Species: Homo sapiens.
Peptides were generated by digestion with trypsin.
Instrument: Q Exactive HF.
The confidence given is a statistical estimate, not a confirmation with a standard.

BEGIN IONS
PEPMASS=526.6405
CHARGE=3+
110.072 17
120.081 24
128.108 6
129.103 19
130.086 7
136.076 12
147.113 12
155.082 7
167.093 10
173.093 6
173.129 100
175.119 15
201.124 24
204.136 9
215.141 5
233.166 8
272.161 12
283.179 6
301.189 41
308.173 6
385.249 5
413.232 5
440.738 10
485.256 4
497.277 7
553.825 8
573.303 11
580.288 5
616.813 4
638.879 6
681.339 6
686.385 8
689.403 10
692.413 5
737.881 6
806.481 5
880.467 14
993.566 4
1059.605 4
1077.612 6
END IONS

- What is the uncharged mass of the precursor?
  The neutral mass is 1576.900 Da, from (m/z − 1.00728) × 3.

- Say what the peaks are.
    147.11 y1
  204.14 y2
  301.19 y3
  573.30 y6
  686.39 y7
  880.47 y8
  440.74 y8++
  993.57 y9
  497.28 y9++
  553.83 y10++
  638.88 y12++
  689.40 y13++
  201.12 b2
  129.10 y1-H2O
  130.09 y1-NH3
  283.18 y3-H2O
  173.13 a2
  155.08 int PG
  215.14 int LT
  272.16 int LTG
  308.17 int IH[Carbamidomethyl]
  385.25 int LTGI
  110.07 immonium H

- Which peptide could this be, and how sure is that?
  SLTGILIH[Carbamidomethyl]IGSQPGK [fairly confident]